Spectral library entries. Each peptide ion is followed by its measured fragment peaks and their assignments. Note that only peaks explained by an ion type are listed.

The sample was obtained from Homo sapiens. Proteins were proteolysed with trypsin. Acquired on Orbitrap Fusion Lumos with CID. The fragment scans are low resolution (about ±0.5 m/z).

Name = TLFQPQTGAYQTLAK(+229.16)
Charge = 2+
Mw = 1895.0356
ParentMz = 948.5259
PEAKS
376.33 (9) (y1); 447.40 (11) (y2); 473.38 (4) (b4-NH3)
490.34 (6) (b4); 560.49 (7) (y3); 661.52 (14) (y4)
695.19 (11) (y11-H2O^2); 703.99 (100) (y11^2); 759.04 (9) (y12-H2O^2)
767.96 (13) (y12^2); 789.55 (10) (y5); 816.50 (5) (b7)
841.56 (16) (y13^2); 855.55 (3) (b8-H2O); 873.52 (7) (b8)
926.59 (5) (b9-H2O); 939.65 (7) (prec-H2O^2); 952.63 (5) (y6)
1005.62 (4) (y7-H2O); 1023.67 (9) (y7); 1080.72 (24) (y8)
1107.69 (6) (b10); 1181.73 (13) (y9); 1235.63 (5) (b11)
1309.83 (4) (y10); 1388.87 (4) (y11-H2O); 1406.92 (97) (y11)
1407.98 (4) (y11+i); 1449.71 (6) (b13); 1502.94 (4) (b14-H2O)
1520.89 (11) (b14)
Conf.: 99%

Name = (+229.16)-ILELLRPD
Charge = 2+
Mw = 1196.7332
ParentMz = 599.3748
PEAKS
231.12 (9) (y2); 315.28 (8) (a1); 343.28 (13) (b1)
370.14 (3) (y3-NH3); 387.26 (4) (y3); 456.36 (9) (b2)
484.35 (100) (b6^2); 500.35 (4) (y4); 532.86 (18) (b7^2)
585.45 (27) (b3); 590.45 (18) (prec-H2O^2); 613.42 (21) (y5)
698.50 (21) (b4); 724.46 (2) (y6-H2O); 742.47 (9) (y6)
811.61 (18) (b5); 812.71 (5) (b5+i); 855.61 (35) (y7)
950.68 (18) (b6-NH3); 967.71 (2) (b6)
Conf.: 99%

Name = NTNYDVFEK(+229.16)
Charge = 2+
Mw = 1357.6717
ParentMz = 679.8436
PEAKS
216.10 (9) (b2); 376.37 (58) (y1); 377.32 (18) (y1+i)
493.27 (25) (b4); 505.40 (51) (y2); 591.31 (8) (b5-NH3)
608.35 (15) (b5); 623.19 (17) (y8^2); 652.44 (100) (y3)
671.73 (100) (prec-NH3^2); 689.36 (11) (b6-H2O); 690.36 (26) (b6-NH3)
707.41 (27) (b6); 751.58 (20) (y4); 837.47 (14) (b7-NH3)
854.45 (8) (b7); 866.59 (35) (y5); 966.46 (9) (b8-NH3)
1029.66 (9) (y6)
Conf.: 99%